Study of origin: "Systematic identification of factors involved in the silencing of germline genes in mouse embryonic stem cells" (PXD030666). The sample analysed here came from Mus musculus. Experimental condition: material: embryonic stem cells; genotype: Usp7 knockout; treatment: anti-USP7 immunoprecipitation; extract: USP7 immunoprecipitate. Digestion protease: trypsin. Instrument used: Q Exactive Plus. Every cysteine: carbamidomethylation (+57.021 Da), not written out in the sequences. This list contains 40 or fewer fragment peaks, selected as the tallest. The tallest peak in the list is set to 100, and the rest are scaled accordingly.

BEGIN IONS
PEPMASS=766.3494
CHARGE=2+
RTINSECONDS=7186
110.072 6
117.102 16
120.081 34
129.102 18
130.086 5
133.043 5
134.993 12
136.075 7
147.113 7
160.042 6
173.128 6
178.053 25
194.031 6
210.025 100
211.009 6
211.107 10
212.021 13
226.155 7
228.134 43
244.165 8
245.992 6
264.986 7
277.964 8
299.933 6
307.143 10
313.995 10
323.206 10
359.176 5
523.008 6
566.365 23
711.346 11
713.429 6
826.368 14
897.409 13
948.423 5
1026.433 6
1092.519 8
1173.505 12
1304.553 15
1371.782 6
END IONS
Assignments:
120.08	Imm-F
129.10	y1-18
130.09	y1-17
133.04	Imm-C(cam)
147.11	y1
211.11	b2-17
228.13	b2
307.14	y2
359.18	b3
711.35	y6
826.37	y7
897.41	y8
1173.51	y10
1304.55	y11
Putative IDs:
#1 VQMFEAN[Deamidated]GSFLCK (0.99)
Theoretical neutral mass: 1530.6847 Da | Error: -0.3 ppm | Matched intensity: 39% | Species: Mus musculus | Observed mass: 1530.684 Da | Stretches of unproven order: V1-Q2, F4-E5, G8-L11